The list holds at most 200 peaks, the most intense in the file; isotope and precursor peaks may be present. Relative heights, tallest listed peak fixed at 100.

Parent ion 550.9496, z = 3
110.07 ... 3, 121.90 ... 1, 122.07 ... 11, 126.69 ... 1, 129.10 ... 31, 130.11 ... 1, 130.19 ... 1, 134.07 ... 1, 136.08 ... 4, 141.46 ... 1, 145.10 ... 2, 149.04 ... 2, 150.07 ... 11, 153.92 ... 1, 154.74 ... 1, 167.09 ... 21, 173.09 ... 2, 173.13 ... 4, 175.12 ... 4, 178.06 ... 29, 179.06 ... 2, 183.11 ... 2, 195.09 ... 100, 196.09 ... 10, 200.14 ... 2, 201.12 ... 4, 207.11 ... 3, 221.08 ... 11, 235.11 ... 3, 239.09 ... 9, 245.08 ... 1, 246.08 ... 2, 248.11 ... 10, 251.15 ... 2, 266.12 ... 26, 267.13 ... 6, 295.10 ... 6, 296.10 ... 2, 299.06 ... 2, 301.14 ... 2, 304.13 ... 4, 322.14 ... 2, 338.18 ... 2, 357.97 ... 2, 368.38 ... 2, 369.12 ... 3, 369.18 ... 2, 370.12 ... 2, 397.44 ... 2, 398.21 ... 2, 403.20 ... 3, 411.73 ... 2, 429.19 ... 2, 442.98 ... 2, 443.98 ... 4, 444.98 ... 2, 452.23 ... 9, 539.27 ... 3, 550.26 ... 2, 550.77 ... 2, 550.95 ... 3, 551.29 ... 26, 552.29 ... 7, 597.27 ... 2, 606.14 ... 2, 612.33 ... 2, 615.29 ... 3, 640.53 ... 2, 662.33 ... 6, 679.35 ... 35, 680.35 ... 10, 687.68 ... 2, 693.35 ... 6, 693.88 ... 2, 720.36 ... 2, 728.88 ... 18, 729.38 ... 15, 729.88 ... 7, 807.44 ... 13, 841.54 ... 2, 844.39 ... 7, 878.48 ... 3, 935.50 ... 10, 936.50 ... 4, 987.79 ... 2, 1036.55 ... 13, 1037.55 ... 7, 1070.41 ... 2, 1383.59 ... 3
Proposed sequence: GHAYSVTGAKQVNYR
Probability correct: 99%
Calculated monoisotopic mass: 1649.8274 Da
Backbone bonds with an ion: 11 of 14
Source protein: Calpain-1 catalytic subunit (CAPN1, P07384)
Neutral mass: 1649.827 Da
Order taken from the database: G1-H2, S5-V6, Q11-V12
Marked peaks:
175.12,y1
338.18,y2
452.23,y3
679.35,y5
807.44,y6
878.48,y7
935.50,y8
1036.55,y9
693.35,y12++
728.88,y13++
195.09,b2
266.12,b3
429.19,b4
615.29,b6
844.39,b9
662.33,y5-NH3
720.36,y13-NH3++
248.11,b3-H2O
597.27,b6-H2O
167.09,a2
173.13,int. VT-CO
183.11,int. VT-H2O
200.14,int. AK
201.12,int. VT
207.11,int. AY-CO
235.11,int. AY
304.13,int. AYS-H2O
322.14,int. AYS
110.07,immonium H
136.08,immonium Y
196.09,b2 iso1
267.13,b3 iso1
680.35,y5 iso1
729.38,y13++ iso1
729.88,y13++ iso2
936.50,y8 iso1
1037.55,y9 iso1

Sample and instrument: Source organism: Homo sapiens. The digesting enzyme was trypsin. Method used for fragmentation: HCD.